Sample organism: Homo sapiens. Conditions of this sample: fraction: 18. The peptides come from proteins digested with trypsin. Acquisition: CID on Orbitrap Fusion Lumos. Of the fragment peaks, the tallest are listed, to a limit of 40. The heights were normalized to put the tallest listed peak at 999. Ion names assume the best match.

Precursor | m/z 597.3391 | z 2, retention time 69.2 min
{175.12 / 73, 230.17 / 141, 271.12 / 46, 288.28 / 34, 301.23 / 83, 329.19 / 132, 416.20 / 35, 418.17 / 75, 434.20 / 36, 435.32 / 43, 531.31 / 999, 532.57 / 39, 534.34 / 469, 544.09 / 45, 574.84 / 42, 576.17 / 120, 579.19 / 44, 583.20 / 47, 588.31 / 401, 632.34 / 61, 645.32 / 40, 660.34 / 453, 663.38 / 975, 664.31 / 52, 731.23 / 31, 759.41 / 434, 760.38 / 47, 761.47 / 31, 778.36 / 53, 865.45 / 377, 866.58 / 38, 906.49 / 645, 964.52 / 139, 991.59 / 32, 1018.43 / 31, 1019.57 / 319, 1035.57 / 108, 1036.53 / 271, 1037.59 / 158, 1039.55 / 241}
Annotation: 175.12 y1 | 534.34 y4 | 663.38 y5 | 865.45 y7 | 531.31 b3 | 660.34 b4 | 759.41 b5 | 906.49 b6 | 1019.57 b7 | 760.38 y6-H2O
Candidate peptides:
1. (+229.16)-VSDEVFIR | very high
Precursor error: -1.5 ppm | Intensity explained: 64% | Protein: Glycogen phosphorylase, brain form (PYGB, P11216) | Measured neutral mass: 1192.664 Da | Specificity: one end was not made by the enzyme